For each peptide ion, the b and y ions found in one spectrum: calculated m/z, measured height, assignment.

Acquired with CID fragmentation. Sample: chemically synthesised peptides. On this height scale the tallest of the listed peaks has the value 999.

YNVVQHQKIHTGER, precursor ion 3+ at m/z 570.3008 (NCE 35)
175.119:110 y1
278.114:420 b2
300.148:50 y5^2+
356.690:40 y6^2+
361.183:60 y3
371.188:10 b6^2+
377.182:210 b3
420.738:60 y7^2+
462.231:200 y4
476.250:170 b4
484.767:70 y8^2+
499.264:40 b8^2+
553.297:460 y9^2+
555.806:260 b9^2+
599.290:280 y5
604.309:30 b5
617.326:200 y10^2+
624.336:170 b10^2+
666.860:999 y11^2+
674.860:30 b11^2+
703.370:20 b12^2+
712.374:140 y6
716.394:879 y12^2+
741.368:60 b6
767.892:370 b13^2+
773.416:270 y13^2+
840.469:40 y7
869.426:60 b7
968.527:40 y8
997.521:30 b8
1105.586:20 y9

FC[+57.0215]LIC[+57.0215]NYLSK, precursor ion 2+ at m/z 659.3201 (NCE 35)
234.145:100 y2
308.106:430 b2
347.229:110 y3
421.190:410 b3
449.229:20 y7^2+
505.771:20 y8^2+
510.292:150 y4
534.274:180 b4
585.786:200 y9^2+
624.335:200 y5
694.305:50 b5
784.366:789 y6
808.348:30 b6
897.450:649 y7
971.411:60 b7
1010.534:999 y8
1084.495:110 b8
1170.565:20 y9
1171.527:70 b9

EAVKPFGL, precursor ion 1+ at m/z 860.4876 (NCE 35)
300.155:270 b3
336.192:40 y3
428.250:130 b4
433.245:999 y4
525.303:70 b5
561.340:729 y5
660.408:310 y6
672.372:210 b6
729.393:220 b7
731.445:170 y7

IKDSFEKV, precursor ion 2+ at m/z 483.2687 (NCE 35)
242.186:170 b2
246.181:100 y2
261.650:20 y4^2+
357.213:120 b3
375.224:50 y3
424.729:240 b7^2+
426.727:420 y7^2+
444.245:30 b4
522.292:20 y4
591.314:60 b5
609.324:150 y5
720.356:270 b6
724.351:999 y6
848.451:80 b7
852.446:110 y7

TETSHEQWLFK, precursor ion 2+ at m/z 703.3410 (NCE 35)
231.098:90 b2
294.181:230 y2
332.145:30 b3
407.265:110 y3
419.177:10 b4
494.256:310 y7^2+
500.212:20 b8^2+
537.772:260 y8^2+
556.236:120 b5
588.296:999 y9^2+
593.345:190 y4
630.288:20 b10^2+
652.817:70 y10^2+
685.279:350 b6
721.403:160 y5
813.337:160 b7
850.446:400 y6
987.505:280 y7
999.417:170 b8
1074.537:230 y8
1112.501:360 b9
1175.584:210 y9
1259.569:210 b10

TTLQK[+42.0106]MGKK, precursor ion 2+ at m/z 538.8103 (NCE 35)
203.103:110 b2
275.208:30 y2
316.187:20 b3
317.191:40 y5^2+
332.229:130 y3
373.199:30 b6^2+
381.221:40 y6^2+
437.763:999 y7^2+
444.245:50 b4
463.270:210 y4
465.758:20 b8^2+
488.286:270 y8^2+
614.351:90 b5
633.375:400 y5
745.391:130 b6
761.434:430 y6
802.413:90 b7
874.518:500 y7
930.508:150 b8
975.566:20 y8

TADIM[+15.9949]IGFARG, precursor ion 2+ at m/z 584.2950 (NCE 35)
173.092:40 b2
232.140:70 y2
288.119:260 b3
303.178:190 y3
384.197:90 y7^2+
401.203:120 b4
440.739:80 y8^2+
450.246:240 y4
498.253:200 y9^2+
507.267:999 y5
533.771:140 y10^2+
546.779:819 b10^2+
548.238:290 b5
620.352:490 y6
661.323:400 b6
718.344:130 b7
767.387:709 y7
865.412:120 b8
880.471:180 y8
936.450:50 b9
995.498:440 y9

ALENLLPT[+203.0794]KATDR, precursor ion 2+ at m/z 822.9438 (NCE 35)
391.194:20 y3
428.214:30 b4
462.231:50 y4
496.256:70 y7^2+
541.298:190 b5
590.326:20 y5
592.332:20 b9^2+
609.340:90 y9^2+
654.382:160 b6
666.362:120 y10^2+
730.883:70 y11^2+
787.425:20 y12^2+
894.453:30 y6
991.505:999 y7
1104.589:300 y8
1217.674:30 y9
1331.717:20 y10
1470.769:70 b12